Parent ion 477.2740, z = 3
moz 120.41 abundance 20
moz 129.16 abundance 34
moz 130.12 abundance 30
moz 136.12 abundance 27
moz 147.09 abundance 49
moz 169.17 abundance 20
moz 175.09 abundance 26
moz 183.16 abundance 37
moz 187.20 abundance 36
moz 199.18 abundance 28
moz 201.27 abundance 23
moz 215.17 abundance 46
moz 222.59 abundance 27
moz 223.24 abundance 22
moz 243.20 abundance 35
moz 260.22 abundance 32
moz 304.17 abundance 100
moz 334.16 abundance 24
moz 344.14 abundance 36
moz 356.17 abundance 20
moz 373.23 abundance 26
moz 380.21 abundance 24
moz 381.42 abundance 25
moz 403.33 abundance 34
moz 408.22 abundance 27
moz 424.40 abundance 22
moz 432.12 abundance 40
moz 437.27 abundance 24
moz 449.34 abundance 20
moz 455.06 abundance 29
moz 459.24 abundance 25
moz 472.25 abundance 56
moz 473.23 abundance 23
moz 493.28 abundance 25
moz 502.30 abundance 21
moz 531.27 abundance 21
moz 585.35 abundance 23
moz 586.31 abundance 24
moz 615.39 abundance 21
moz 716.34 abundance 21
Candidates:
- RM[+15.9949]PALETLEILK - almost certain, 99%
Mods: oxidation on M2; Elemental formula: C63H112N16O19S; Theoretical neutral mass: 1428.8010 Da; Mass error: -0.6 ppm; Intensity explained: 46%; Bond coverage: 10 of 11; Species: Mus musculus; Order not fixed by the main ion series: R1-M2
What each peak is:
moz 120.41 abundance 20 id n/a
moz 129.16 abundance 34 id a1 or y1-H2O
moz 130.12 abundance 30 id n/a
moz 136.12 abundance 27 id n/a
moz 147.09 abundance 49 id y1
moz 169.17 abundance 20 id n/a
moz 175.09 abundance 26 id n/a
moz 183.16 abundance 37 id n/a
moz 187.20 abundance 36 id y3++
moz 199.18 abundance 28 id n/a
moz 201.27 abundance 23 id b3++
moz 215.17 abundance 46 id n/a
moz 222.59 abundance 27 id n/a
moz 223.24 abundance 22 id n/a
moz 243.20 abundance 35 id y2-NH3
moz 260.22 abundance 32 id y2
moz 304.17 abundance 100 id b2
moz 334.16 abundance 24 id n/a
moz 344.14 abundance 36 id n/a
moz 356.17 abundance 20 id n/a
moz 373.23 abundance 26 id y3 or a3
moz 380.21 abundance 24 id n/a
moz 381.42 abundance 25 id n/a
moz 403.33 abundance 34 id n/a
moz 408.22 abundance 27 id b7++
moz 424.40 abundance 22 id n/a
moz 432.12 abundance 40 id n/a
moz 437.27 abundance 24 id n/a
moz 449.34 abundance 20 id n/a
moz 455.06 abundance 29 id n/a
moz 459.24 abundance 25 id n/a
moz 472.25 abundance 56 id b4
moz 473.23 abundance 23 id b4 isotope
moz 493.28 abundance 25 id n/a
moz 502.30 abundance 21 id y4
moz 531.27 abundance 21 id n/a
moz 585.35 abundance 23 id b5
moz 586.31 abundance 24 id b10++
moz 615.39 abundance 21 id y5
moz 716.34 abundance 21 id y6

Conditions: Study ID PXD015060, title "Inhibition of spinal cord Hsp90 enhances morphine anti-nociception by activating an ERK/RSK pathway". Taxonomy: Mus musculus. Sample details: material: spinal cord lysate; extract: SDS-PAGE gel slice, in-gel trypsin digest. Data acquired on Orbitrap Fusion Lumos. Fragment m/z values are accurate only to about 0.5.